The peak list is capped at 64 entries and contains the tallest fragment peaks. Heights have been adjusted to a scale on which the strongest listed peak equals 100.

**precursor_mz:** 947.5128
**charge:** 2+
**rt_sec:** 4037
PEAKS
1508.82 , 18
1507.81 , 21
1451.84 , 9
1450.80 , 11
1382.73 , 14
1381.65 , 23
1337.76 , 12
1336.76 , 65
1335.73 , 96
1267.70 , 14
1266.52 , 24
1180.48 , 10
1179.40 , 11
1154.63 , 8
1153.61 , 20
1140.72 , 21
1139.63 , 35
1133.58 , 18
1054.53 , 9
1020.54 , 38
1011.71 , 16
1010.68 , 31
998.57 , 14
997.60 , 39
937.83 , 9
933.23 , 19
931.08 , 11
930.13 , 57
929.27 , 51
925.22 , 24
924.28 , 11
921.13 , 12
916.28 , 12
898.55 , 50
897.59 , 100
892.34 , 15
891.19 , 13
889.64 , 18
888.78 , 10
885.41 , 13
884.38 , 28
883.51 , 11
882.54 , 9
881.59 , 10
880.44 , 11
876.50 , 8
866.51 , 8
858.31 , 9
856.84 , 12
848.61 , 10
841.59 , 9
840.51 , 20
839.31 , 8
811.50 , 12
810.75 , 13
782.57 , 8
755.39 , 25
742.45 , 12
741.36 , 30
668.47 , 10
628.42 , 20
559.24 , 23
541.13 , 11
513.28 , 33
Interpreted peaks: 513.28 (y5); 628.42 (y6 +D); 741.36 (y7 +I); 840.51 (y8 +V); 897.59 (y9 +G); 1010.68 (y10 +L); 1139.63 (y11 +E); 1335.73 (y13 +PV); 668.47 (y13++); 1450.80 (y14 +D); 1507.81 (y15 +G); 559.24 (b6); 755.39 (b8 +PV); 884.38 (b9 +E); 997.60 (b10 +L); 1054.53 (b11 +G); 1153.61 (b12 +V); 1266.52 (b13 +I); 1381.65 (b14 +D); 541.13 (b6-H2O); 742.45 (y7 iso1); 841.59 (y8 iso1); 885.41 (b9 iso1); 898.55 (y9 iso1); 998.57 (b10 iso1); 1011.71 (y10 iso1); 1140.72 (y11 iso1); 1154.63 (b12 iso1); 1267.70 (b13 iso1); 1336.76 (y13 iso1); 1382.73 (b14 iso1); 1451.84 (y14 iso1); 1508.82 (y15 iso1)
Ranked matches:
1. SGEIGDPVELGVIDPVAVK	very high
Molecular formula: C84H140N20O29
Monoisotopic mass: 1893.0095 Da
Precursor error: +0.8 ppm
Explained intensity: 65%
Bonds covered: 10 of 18
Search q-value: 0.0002
Protein: Thermosome subunit 3 (cct3, Q9HHA2)
Species: Haloferax volcanii
Observed mass: 1893.011 Da

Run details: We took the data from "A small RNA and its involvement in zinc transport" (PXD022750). Species: Haloferax volcanii. Recorded for this sample: strain: H66; genotype: wild type; material: cells; extract: cytosolic fraction; medium: Hv-Ca medium with uracil; time: exponential phase (OD650 0.6-0.74). Digestion protease: trypsin. Acquired on LTQ Orbitrap Velos with CID. Expect fragment mass errors of up to 0.5 m/z.